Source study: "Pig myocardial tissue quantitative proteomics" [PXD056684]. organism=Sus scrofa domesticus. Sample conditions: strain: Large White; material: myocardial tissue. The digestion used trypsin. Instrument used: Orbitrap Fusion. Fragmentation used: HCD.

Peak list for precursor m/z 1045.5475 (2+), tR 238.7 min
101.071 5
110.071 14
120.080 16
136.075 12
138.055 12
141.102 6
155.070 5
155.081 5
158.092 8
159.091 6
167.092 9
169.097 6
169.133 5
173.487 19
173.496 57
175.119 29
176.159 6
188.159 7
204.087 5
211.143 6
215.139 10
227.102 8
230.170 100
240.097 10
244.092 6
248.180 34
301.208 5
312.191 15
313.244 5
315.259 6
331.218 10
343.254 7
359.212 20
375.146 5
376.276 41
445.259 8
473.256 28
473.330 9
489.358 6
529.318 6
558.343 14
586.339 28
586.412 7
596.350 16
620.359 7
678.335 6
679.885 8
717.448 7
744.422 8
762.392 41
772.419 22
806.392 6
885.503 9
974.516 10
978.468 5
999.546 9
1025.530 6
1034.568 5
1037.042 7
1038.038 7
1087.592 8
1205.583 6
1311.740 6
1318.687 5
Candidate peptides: {"[+229.1629]-ENLWLNLTDGSILC[+57.0215]GR": "confident"}
Precursor error: -1.2 ppm
Backbone bonds with an ion: 9 of 15
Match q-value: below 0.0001
Measured neutral mass: 2089.080 Da
Order taken from the database: T8-D9, G10-G15
Fragment ions: y1-NH3 = 158.092, imm(W) = 159.091, y1 = 175.119, cleaved tag = 230.170, a1 = 331.218, b1 = 359.212, y3-NH3 = 375.146, a2 = 445.259, b2 = 473.256, a3 = 558.343, b3 = 586.339, a4 = 744.422, y7 = 762.392, b4 = 772.419, b5 = 885.503, y9 = 978.468, b6 = 999.546, p-NH3^2 = 1037.042, y11 = 1205.583, y12 = 1318.687